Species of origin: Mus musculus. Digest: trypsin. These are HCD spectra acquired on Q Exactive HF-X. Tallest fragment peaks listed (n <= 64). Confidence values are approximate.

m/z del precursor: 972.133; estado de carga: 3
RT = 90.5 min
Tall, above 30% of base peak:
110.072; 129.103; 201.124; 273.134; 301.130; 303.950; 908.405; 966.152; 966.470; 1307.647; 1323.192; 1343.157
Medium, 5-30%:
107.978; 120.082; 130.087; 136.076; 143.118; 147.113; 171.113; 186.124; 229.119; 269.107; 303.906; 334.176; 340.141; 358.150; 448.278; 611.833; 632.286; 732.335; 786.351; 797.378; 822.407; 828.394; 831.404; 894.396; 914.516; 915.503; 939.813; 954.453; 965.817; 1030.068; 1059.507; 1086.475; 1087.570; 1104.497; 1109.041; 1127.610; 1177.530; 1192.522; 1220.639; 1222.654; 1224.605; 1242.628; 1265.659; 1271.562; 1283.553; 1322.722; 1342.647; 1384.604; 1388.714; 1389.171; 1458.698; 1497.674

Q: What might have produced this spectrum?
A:
* HYGPGWVSMANAGKDTN(+0.98)GSQFFITTVK, probability 98%

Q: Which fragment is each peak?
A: 147.113: y1+ | 448.278: y4+ | 1127.610: y10+ | 1242.628: y11+ | 1458.698: y13+ | 822.407: y15++ | 1059.507: y20++ | 1109.041: y21++ | 1307.647: y25++ | 1389.171: y26++ | 301.130: b2+ | 358.150: b3+ | 797.378: b7+ | 1086.475: b10+ | 1271.562: b12+ | 786.351: b15++ | 894.396: b17++ | 1177.530: b22++ | 129.103: y1-H2O+ | 130.087: y1-NH3+ | 1224.605: y11-H2O+ | 340.141: b3-H2O+ | 273.134: a2+ | 966.470: precursor-NH3+++ | 186.124: int GK | 201.124: int TV | 110.072: imm H | 120.082: imm F | 136.076: imm Y

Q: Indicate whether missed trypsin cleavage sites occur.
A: Yes, 1: after K14.

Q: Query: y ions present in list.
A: y1, y4, y10, y11, y13, y15, y20, y21, y25 and y26.